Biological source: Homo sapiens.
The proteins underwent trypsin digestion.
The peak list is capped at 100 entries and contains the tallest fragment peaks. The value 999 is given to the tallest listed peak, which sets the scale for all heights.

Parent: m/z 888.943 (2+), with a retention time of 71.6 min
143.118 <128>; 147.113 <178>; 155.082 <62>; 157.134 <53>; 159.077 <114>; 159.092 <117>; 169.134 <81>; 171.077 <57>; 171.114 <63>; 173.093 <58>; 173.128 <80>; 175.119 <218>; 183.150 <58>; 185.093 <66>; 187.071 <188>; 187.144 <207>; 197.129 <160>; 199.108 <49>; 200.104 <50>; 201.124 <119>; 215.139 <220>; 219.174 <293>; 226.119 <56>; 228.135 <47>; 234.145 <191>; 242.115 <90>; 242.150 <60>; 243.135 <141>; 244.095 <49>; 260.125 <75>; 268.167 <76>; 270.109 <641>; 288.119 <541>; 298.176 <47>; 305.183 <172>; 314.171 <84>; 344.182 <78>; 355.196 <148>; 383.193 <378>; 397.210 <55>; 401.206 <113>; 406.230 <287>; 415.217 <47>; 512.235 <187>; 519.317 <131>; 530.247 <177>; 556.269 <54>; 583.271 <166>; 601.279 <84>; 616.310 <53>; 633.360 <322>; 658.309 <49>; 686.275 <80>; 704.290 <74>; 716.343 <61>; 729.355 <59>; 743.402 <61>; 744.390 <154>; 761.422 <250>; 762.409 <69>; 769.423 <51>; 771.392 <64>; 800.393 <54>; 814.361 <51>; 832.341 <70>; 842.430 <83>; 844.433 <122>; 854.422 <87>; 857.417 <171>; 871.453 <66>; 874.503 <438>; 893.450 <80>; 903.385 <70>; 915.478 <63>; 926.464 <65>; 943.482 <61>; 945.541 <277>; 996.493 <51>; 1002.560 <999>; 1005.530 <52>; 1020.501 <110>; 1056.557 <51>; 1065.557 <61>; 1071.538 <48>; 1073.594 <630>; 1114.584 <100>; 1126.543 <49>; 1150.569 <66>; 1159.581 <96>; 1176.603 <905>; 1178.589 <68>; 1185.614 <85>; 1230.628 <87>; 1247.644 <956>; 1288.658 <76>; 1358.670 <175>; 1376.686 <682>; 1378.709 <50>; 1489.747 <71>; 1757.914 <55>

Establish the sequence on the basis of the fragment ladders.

From precursor m/z 888.943 and charge 2+, the neutral mass comes to 1775.871 Da.

y ladder, starting at 19.018 for water plus a proton, read from the C-terminus:
y1 147.113: +128.095 = K
y2 234.145: +87.032 = S
y3 305.183: +71.038 = A
y4 406.230: +101.047 = T
y5 519.317: +113.087 = L/I
y6 633.360: +114.043 = N
y7 761.422: +128.062 = Q
y8 874.503: +113.081 = L/I
y9 945.541: +71.038 = A
y10 1002.560: +57.019 = G
y11 1073.594: +71.034 = A
y12 1176.603: +103.009 = C
y13 1247.644: +71.041 = A
y14 1376.686: +129.042 = E
The gap from the last y ion to the whole peptide (MH+) is 400.19, which corresponds to residues left unassigned

b series read N-terminus first; origin at a proton (1.007):
b 187.071: +186.064 = a gap that could be W, or A + D, or E + G
b 288.119: +101.048 = T
b 401.206: +113.087 = L/I
b 530.247: +129.041 = E
b 601.279: +71.032 = A
b 704.290: +103.011 = C
b 832.341: +128.051 = a gap that could be Q, or A + G
b 903.385: +71.044 = A

So far the sequence reads [gap 186.064]TLEACAGALQNLTASK, with masses in place of the unread parts. Mass does not tell L from I, so L stands for either.

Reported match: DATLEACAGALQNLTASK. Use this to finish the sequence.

DA weighs 186.064, for the gap of 186.064.
Its calculated mass is 1775.872 Da, and the precursor gives 1775.871.

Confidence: firm, 99%
Peak annotations:
147.113,y1
234.145,y2
305.183,y3
406.230,y4
519.317,y5
633.360,y6
761.422,y7
874.503,y8
945.541,y9
1002.560,y10
1073.594,y11
1176.603,y12
1247.644,y13
1376.686,y14
1489.747,y15
187.071,b2
288.119,b3
401.206,b4
530.247,b5
601.279,b6
704.290,b7
832.341,b9
903.385,b10
743.402,y7-H2O
744.390,y7-NH3
1056.557,y11-NH3
1159.581,y12-NH3
1230.628,y13-NH3
1358.670,y14-H2O
270.109,b3-H2O
383.193,b4-H2O
512.235,b5-H2O
583.271,b6-H2O
686.275,b7-H2O
159.077,a2
260.125,a3
155.082,internal AT-H2O
173.093,internal AT
187.144,internal TL-CO
197.129,internal TL-H2O
200.104,internal AGA
215.139,internal TL
228.135,internal NL
242.150,internal LQ
243.135,internal LE
314.171,internal LEA
344.182,internal TLE
415.217,internal ATLE